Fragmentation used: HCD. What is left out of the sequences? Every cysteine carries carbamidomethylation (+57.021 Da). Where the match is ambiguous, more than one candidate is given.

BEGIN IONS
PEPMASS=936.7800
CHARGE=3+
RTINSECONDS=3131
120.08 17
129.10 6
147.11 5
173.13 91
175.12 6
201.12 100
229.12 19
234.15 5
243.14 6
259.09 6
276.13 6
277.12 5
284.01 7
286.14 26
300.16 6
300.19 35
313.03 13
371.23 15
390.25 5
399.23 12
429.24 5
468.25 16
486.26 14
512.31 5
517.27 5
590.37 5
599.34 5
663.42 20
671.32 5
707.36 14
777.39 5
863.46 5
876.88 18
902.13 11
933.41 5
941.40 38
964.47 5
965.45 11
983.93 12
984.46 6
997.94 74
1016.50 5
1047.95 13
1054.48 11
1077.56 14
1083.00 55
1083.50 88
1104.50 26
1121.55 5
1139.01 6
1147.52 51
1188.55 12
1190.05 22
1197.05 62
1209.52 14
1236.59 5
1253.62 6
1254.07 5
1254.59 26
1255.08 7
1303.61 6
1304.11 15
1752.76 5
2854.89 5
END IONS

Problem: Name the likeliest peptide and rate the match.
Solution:
- SKSIVEGIIEEEEEDEEGSESISKR: 90%

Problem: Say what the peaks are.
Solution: 175.12 -> y1, 286.14 -> b3-NH3, 300.16 -> int. EGI, 300.19 -> int. SIV, 390.25 -> y3, 399.23 -> b4-NH3, 429.24 -> int. SIVE, 590.37 -> y5, 863.46 -> y8, 876.88 -> y15²⁺, 941.40 -> y16²⁺, 997.94 -> y17²⁺, 1054.48 -> y18²⁺, 1083.00 -> y19²⁺, 1083.50 -> y19²⁺ 13C, 1121.55 -> y10, 1139.01 -> y20-NH3²⁺, 1147.52 -> y20²⁺, 1188.55 -> y21-NH3²⁺, 1197.05 -> y21²⁺, 1236.59 -> y11, 1752.76 -> y15

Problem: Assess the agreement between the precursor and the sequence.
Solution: Error -0.5 ppm vs. calculated m/z 936.7805.

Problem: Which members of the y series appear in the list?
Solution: y1, y3, y5, y8, y10, y11, y15, y16, y17, y18, y19, y20 and y21.

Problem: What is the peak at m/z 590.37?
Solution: m/z: 590.37 | Ion: y5 | Description: the last 5 residues (SISKR), charge 1+